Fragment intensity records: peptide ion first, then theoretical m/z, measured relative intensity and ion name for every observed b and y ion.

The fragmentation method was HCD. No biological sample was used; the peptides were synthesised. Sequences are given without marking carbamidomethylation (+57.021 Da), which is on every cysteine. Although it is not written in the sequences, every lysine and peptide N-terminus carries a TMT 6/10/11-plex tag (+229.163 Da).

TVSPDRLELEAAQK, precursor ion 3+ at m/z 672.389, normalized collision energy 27
• 331.218 <28> <b1>
• 376.276 <100> <y1>
• 430.286 <22> <b2>
• 443.253 <36> <b6++>
• 504.334 <34> <y2>
• 517.318 <24> <b3>
• 564.317 <50> <b8++>
• 575.371 <46> <y3>
• 620.859 <10> <b9++>
• 643.885 <100> <y9++>
• 646.409 <64> <y4>
• 685.380 <58> <b10++>
• 720.898 <22> <b11++>
• 729.398 <60> <b5>
• 749.925 <14> <y11++>
• 756.417 <18> <b12++>
• 775.451 <20> <y5>
• 793.441 <12> <y12++>
• 820.446 <12> <b13++>
• 888.535 <26> <y6>

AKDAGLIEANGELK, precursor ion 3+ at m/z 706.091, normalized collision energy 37
• 301.207 <6> <b1>
• 329.736 <3> <b2++>
• 376.276 <52> <y1>
• 387.250 <71> <b3++>
• 422.768 <8> <b4++>
• 451.279 <48> <b5++>
• 489.360 <39> <y2>
• 507.821 <100> <b6++>
• 564.363 <50> <b7++>
• 618.402 <12> <y3>
• 628.884 <71> <b8++>
• 658.465 <2> <b2>
• 664.403 <23> <b9++>
• 675.424 <33> <y4>
• 721.424 <16> <b10++>
• 749.935 <8> <b11++>
• 773.492 <11> <b3>
• 789.467 <29> <y5>
• 814.456 <8> <b12++>
• 844.529 <4> <b4>
• 860.504 <30> <y6>
• 901.551 <14> <b5>
• 908.533 <2> <y13++>
• 989.547 <24> <y7>
• 1014.635 <17> <b6>
• 1102.631 <11> <y8>
• 1127.719 <7> <b7>
• 1256.761 <8> <b8>
• 1272.736 <2> <y10>
• 1327.799 <3> <b9>
• 1343.773 <6> <y11>
• 1441.842 <2> <b10>

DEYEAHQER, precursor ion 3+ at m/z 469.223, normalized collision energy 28
• 175.119 <25> <y1>
• 285.143 <95> <y4++>
• 304.162 <19> <y2>
• 320.662 <88> <y5++>
• 345.197 <25> <b1>
• 385.183 <6> <y6++>
• 432.220 <100> <y3>
• 466.715 <17> <y7++>
• 474.240 <75> <b2>
• 487.724 <22> <b6++>
• 531.236 <9> <y8++>
• 551.754 <11> <b7++>
• 569.279 <80> <y4>
• 616.275 <10> <b8++>
• 637.303 <64> <b3>
• 640.316 <48> <y5>
• 766.346 <88> <b4>
• 769.359 <11> <y6>
• 837.383 <61> <b5>
• 932.422 <4> <y7>

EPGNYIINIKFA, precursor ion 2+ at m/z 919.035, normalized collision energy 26
• 359.213 <100> <b1>
• 594.381 <22> <y3>
• 627.330 <7> <b4>
• 707.465 <6> <y4>
• 739.932 <54> <y11++>
• 790.393 <8> <b5>
• 800.977 <55> <b10++>
• 821.508 <17> <y5>
• 874.511 <48> <b11++>
• 903.477 <14> <b6>
• 934.592 <15> <y6>
• 1016.561 <7> <b7>
• 1047.676 <6> <y7>
• 1130.604 <8> <b8>
• 1210.740 <7> <y8>
• 1243.688 <8> <b9>
• 1478.857 <46> <y11>

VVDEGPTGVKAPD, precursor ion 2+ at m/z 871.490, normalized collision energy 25
• 231.098 <2> <y2>
• 302.135 <1> <y3>
• 329.239 <17> <b1>
• 428.307 <12> <b2>
• 543.334 <39> <b3>
• 659.393 <9> <y4>
• 672.377 <18> <b4>
• 707.375 <2> <y12++>
• 720.927 <39> <b10++>
• 729.398 <7> <b5>
• 756.445 <100> <b11++>
• 758.461 <2> <y5>
• 804.972 <8> <b12++>
• 815.482 <4> <y6>
• 927.498 <3> <b7>
• 984.520 <2> <b8>
• 1013.583 <5> <y8>
• 1070.604 <14> <y9>
• 1083.588 <7> <b9>
• 1199.647 <19> <y10>
• 1314.674 <6> <y11>
• 1413.742 <7> <y12>

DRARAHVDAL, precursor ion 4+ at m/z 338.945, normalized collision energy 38
• 132.102 <40> <y1>
• 243.484 <8> <b4+++>
• 251.153 <11> <b2++>
• 312.849 <57> <b6+++>
• 345.197 <29> <b1>
• 345.872 <20> <b7+++>
• 364.722 <19> <b4++>
• 384.214 <100> <b8+++>
• 400.240 <37> <b5++>
• 417.234 <4> <y4>
• 468.770 <66> <b6++>
• 501.298 <2> <b2>
• 518.304 <6> <b7++>
• 572.335 <2> <b3>
• 575.818 <6> <b8++>
• 799.474 <2> <b5>

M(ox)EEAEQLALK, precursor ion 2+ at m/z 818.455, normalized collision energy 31
• 376.276 <100> <y1>
• 377.206 <25> <b1>
• 489.360 <61> <y2>
• 506.248 <17> <b2>
• 560.397 <66> <y3>
• 635.291 <22> <b3>
• 673.481 <37> <y4>
• 706.328 <22> <b4>
• 801.540 <52> <y5>
• 835.370 <30> <b5>
• 930.582 <29> <y6>
• 963.429 <30> <b6>
• 1001.619 <50> <y7>
• 1076.513 <30> <b7>
• 1130.662 <33> <y8>
• 1147.550 <36> <b8>
• 1259.704 <39> <y9>
• 1260.634 <45> <b9>

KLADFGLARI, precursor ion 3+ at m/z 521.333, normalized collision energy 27
• 132.102 <2> <y1>
• 294.218 <9> <b1++>
• 350.760 <8> <b2++>
• 386.278 <16> <b3++>
• 443.792 <100> <b4++>
• 517.326 <6> <b5++>
• 529.346 <4> <y5>
• 545.837 <9> <b6++>
• 602.379 <14> <b7++>
• 637.897 <10> <b8++>
• 676.414 <35> <y6>
• 791.441 <5> <y7>
• 862.478 <3> <y8>
• 975.562 <2> <y9>

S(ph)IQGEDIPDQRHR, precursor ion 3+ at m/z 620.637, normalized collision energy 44
• 156.593 <2> <y2++>
• 175.119 <100> <y1>
• 234.643 <2> <y3++>
• 298.672 <97> <y4++>
• 312.178 <33> <y2>
• 356.186 <6> <y5++>
• 397.169 <15> <b1>
• 404.712 <30> <y6++>
• 461.254 <43> <y7++>
• 468.279 <2> <y3>
• 510.253 <3> <b2>
• 518.768 <2> <y8++>
• 596.338 <14> <y4>
• 611.800 <2> <y10++>
• 638.311 <9> <b3>
• 695.333 <9> <b4>
• 711.365 <3> <y5>
• 732.371 <3> <y12++>
• 808.417 <8> <y6>
• 939.402 <6> <b6>

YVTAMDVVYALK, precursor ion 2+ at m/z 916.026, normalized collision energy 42
• 376.276 <54> <y1>
• 393.234 <100> <b1>
• 489.360 <27> <y2>
• 492.302 <44> <b2>
• 560.397 <24> <y3>
• 593.350 <34> <b3>
• 664.387 <25> <b4>
• 723.460 <19> <y4>
• 795.427 <9> <b5>
• 822.529 <8> <y5>
• 910.454 <64> <b6>
• 921.597 <5> <y6>
• 1009.523 <20> <b7>
• 1036.624 <3> <y7>
• 1108.591 <11> <b8>
• 1167.665 <2> <y8>
• 1238.702 <1> <y9>
• 1271.654 <3> <b9>
• 1339.749 <2> <y10>
• 1342.691 <1> <b10>
• 1438.818 <1> <y11>

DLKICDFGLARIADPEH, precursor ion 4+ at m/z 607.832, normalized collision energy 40
• 156.077 <100> <y1>
• 249.103 <5> <y4++>
• 285.119 <5> <y2>
• 345.197 <12> <b1>
• 382.172 <17> <y3>
• 408.273 <8> <b3++>
• 458.281 <3> <b2>
• 464.815 <5> <b4++>
• 544.831 <2> <b5++>
• 583.336 <7> <b11+++>
• 602.344 <30> <b6++>
• 621.031 <2> <b12+++>
• 644.710 <5> <b13+++>
• 675.878 <3> <b7++>
• 683.052 <74> <b14+++>
• 704.389 <15> <b8++>
• 715.403 <4> <b15+++>
• 758.417 <7> <b16+++>
• 760.931 <7> <b9++>
• 796.450 <5> <b10++>
• 1024.074 <1> <b14++>
• 1042.562 <2> <y16++>